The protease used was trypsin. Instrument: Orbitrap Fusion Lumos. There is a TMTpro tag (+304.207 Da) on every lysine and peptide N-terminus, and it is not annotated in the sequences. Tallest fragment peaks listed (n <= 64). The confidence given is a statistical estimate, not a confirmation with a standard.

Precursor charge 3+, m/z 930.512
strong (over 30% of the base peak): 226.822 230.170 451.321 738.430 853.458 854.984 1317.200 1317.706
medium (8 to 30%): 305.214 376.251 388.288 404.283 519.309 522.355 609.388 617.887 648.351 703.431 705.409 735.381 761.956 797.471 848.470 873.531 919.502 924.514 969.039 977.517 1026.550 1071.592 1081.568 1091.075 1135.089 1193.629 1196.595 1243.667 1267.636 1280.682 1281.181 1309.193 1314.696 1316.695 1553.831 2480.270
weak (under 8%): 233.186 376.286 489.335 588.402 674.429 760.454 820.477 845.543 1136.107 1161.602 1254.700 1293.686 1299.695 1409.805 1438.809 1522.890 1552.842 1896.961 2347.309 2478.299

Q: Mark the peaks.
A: 451.321 = y1; 522.355 = y2; 609.388 = y3; 738.430 = y4; 853.458 = y5; 1081.568 = y7; 1196.595 = y8; 1267.636 = y9; 1071.592 = y14^2; 1136.107 = y15^2; 1193.629 = y16^2; 404.283 = b1; 519.309 = b2; 648.351 = b3; 735.381 = b4; 848.470 = b5; 977.517 = b6; 1409.805 = b7; 705.409 = b7^2; 1522.890 = b8; 761.956 = b8^2; 797.471 = b9^2; 854.984 = b10^2; 919.502 = b11^2; 969.039 = b12^2; 1026.550 = b13^2; 1091.075 = b14^2; 1161.602 = b16-NH3^2; 376.286 = a1; 820.477 = a5; 924.514 = p-H2O^3; 305.214 = whole tag

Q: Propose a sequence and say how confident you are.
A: VDESLEKLADEVDESAK (confidence 99%)